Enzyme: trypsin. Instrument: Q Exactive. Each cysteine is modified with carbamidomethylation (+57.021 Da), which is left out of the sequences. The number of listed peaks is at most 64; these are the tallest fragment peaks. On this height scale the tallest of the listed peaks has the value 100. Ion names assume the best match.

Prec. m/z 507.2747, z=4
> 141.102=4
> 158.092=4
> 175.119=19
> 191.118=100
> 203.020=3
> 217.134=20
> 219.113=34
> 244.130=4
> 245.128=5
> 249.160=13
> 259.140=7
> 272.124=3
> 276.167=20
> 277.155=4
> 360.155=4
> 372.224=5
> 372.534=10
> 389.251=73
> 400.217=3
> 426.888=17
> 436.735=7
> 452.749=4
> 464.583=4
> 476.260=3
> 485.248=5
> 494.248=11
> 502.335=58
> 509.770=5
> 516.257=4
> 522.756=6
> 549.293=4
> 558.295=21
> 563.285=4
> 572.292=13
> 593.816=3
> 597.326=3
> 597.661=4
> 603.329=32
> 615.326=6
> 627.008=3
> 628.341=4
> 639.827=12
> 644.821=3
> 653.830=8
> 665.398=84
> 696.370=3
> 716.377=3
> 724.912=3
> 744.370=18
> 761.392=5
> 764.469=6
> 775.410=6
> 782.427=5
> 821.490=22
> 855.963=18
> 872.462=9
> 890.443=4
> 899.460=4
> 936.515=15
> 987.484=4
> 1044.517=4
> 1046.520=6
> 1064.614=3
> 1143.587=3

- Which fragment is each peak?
  - y1-NH3, 158.092
- y1, 175.119
- a2, 191.118
- internal-PF-CO, 217.134
- b2, 219.113
- internal-KD, 244.130
- internal-PF, 245.128
- internal-YI-CO, 249.160
- y2-NH3, 259.140
- internal-DGV, 272.124
- y2, 276.167
- internal-YI, 277.155
- internal-PFD, 360.155
- y3-NH3, 372.224
- y3, 389.251
- internal-KDGV, 400.217
- y15^4, 452.749
- y4, 502.335
- internal-PFDR, 516.257
- y10^2, 597.326
- y15^3, 603.329
- internal-PFDRV, 615.326
- y16^3, 627.008
- y5, 665.398
- y12^2, 724.912
- internal-PFDRVE, 744.370
- y6, 764.469
- y13^2, 782.427
- y7, 821.490
- y14^2, 855.963
- y8, 936.515
- y9, 1064.614

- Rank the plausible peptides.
  FAPFDRVEKDGVYILTR (99%)